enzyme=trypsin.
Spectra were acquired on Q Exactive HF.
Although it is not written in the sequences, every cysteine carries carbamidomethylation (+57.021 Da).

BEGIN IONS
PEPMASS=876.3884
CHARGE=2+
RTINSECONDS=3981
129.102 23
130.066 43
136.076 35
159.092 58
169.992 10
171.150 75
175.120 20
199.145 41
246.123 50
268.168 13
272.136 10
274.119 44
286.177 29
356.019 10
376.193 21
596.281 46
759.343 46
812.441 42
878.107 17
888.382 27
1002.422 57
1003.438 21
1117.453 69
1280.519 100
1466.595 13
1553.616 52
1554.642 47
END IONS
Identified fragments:
  175.120 y1
  376.193 y3
  596.281 y5
  759.343 y6
  888.382 y7
  1002.422 y8
  1117.453 y9
  1280.519 y10
  1466.595 y11
  1553.616 y12
  199.145 b2
  286.177 b3
  272.136 y2-NH3
  268.168 b3-H2O
  171.150 a2
  246.123 SW-CO internal
  274.119 SW internal
  136.076 Y immonium
  159.092 W immonium
Peptide: VVSWYDNEYGYSNR (0.99)
Modified residues: none | Molecular formula: C79H106N20O26 | Monoisotopic mass: 1750.7587 Da | Mass error: +2.0 ppm | Share of listed intensity explained: 79% | From protein: Glyceraldehyde-3-phosphate dehydrogenase (A0A3G2FQ33)